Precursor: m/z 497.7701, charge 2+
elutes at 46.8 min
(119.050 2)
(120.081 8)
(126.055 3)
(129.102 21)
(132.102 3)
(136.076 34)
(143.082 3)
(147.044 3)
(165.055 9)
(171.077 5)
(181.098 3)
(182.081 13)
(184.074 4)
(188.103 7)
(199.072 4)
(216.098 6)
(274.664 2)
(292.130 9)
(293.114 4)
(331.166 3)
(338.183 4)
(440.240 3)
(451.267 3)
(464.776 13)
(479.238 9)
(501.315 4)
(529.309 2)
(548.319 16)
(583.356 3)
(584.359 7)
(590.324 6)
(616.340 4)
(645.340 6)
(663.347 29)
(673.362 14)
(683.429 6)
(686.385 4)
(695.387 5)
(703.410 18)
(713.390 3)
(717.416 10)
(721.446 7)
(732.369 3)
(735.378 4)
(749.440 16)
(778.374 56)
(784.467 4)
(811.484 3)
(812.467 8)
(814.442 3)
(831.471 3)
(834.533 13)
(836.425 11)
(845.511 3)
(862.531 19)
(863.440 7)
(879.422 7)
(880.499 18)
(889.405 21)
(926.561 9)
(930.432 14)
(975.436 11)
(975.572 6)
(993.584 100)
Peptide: YQIRSSQL
Chance of being right: 90%
PTMs: none; Formula: C43H71N13O14; Calculated monoisotopic mass: 993.5243 Da; Error: +1.3 ppm; Bond coverage: 5 of 7; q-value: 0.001; Neutral mass: 993.526 Da
Peak labels: 132.10 y1, 136.08 Imm-Y, 292.13 b2, 590.32 y5, 686.39 y6-NH3, 703.41 y6, 735.38 b6, 814.44 y7-NH3, 831.47 y7, 863.44 b7

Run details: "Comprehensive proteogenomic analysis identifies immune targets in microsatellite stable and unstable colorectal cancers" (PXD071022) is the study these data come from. The sample is from Homo sapiens. Experimental condition: material: primary tumor tissue (colon); clinical group: colorectal adenocarcinoma; extract: HLA class I peptides (W6/32 immunoprecipitation). Peptides analyzed as is, no protease digest. Spectra were acquired on Orbitrap Ascend.